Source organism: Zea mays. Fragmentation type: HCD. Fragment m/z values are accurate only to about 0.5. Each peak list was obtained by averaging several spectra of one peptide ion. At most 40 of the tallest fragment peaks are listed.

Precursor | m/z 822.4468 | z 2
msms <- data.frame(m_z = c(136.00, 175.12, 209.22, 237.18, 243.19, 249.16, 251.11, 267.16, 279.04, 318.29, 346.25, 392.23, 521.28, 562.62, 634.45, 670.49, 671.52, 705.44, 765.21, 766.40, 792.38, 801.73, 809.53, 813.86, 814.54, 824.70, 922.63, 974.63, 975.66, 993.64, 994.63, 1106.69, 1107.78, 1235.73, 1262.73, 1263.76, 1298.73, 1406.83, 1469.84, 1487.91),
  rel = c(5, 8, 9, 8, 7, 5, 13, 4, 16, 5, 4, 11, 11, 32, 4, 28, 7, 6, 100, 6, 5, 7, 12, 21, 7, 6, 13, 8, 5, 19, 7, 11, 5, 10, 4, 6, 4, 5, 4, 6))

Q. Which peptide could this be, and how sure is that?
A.
#1 DYLELALRPVQGGGR (prob. 99%)

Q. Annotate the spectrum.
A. imm Y 136.00, y1+ 175.12, a2+ 251.11, b2+ 279.04, y4+ 346.25, b3+ 392.23, b4+ 521.28, y11++ 562.62, b5+ 634.45, y7+ 670.49, y7+ isotope 671.52, b6+ 705.44, y14++ 765.21, y8-NH3+ 809.53, y9-NH3+ 922.63, b8+ 974.63, b8+ isotope 975.66, y10-NH3+ 993.64, y10-NH3+ isotope 994.63, y11-NH3+ 1106.69, y11-NH3+ isotope 1107.78, y12-NH3+ 1235.73, b11+ 1298.73, b14+ 1469.84

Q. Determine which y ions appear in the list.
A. y1, y4, y7, y11 and y14.

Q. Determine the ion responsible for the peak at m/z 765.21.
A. Assignment for m/z 765.21: y14++, i.e. the last 14 residues (YLELALRPVQGGGR), charge 2+.

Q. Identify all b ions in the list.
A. b2, b3, b4, b5, b6, b8, b11 and b14.